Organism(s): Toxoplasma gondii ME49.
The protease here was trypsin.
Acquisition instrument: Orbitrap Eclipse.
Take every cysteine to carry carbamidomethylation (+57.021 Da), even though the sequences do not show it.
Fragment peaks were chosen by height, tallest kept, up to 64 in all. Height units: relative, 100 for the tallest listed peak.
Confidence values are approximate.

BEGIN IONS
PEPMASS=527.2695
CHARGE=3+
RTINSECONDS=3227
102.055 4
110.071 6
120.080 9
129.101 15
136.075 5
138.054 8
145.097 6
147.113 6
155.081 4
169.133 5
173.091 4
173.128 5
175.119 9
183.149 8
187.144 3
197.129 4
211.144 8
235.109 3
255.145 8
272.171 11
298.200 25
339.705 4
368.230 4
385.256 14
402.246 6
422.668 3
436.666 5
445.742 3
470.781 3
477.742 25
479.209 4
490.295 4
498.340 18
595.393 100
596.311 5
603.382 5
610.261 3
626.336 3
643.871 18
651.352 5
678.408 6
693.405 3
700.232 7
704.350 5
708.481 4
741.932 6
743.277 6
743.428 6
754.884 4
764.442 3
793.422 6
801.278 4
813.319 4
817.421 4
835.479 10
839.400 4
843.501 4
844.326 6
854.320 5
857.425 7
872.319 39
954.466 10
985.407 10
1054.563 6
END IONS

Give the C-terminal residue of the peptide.
Arginine, symbol R.

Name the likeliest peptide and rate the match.
ATSEHGCELPLLPR
Match confidence: 0.99
Lower-ranked matches: none close

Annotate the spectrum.
595.39 [y5], 872.32 [b8], 298.20 [y5²⁺], 498.34 [y4], 385.26 [y3], 272.17 [y2], 985.41 [b9], 175.12 [y1], 255.15 [y2-NH3], 211.14 [internal LP], 183.15 [internal LP-CO], 1054.56 [y9], 844.33 [a8], 743.28 [b7], 145.10 [a2], 110.07 [imm H], 704.35 [y12²⁺], 436.67 [b8²⁺], 854.32 [b8-H2O], 596.31 [y10²⁺], 102.06 [imm E], 173.09 [b2], 708.48 [y6], 368.23 [y3-NH3], 754.88 [y13²⁺], 155.08 [b2-H2O]

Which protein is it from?
WD domain, G-beta repeat-containing protein (TGME49_315140, A0A125YYT5), residues 1161 to 1174.

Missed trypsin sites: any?
Zero missed sites.

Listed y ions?
y1, y2, y3, y4, y5, y6, y9, y10, y12 and y13.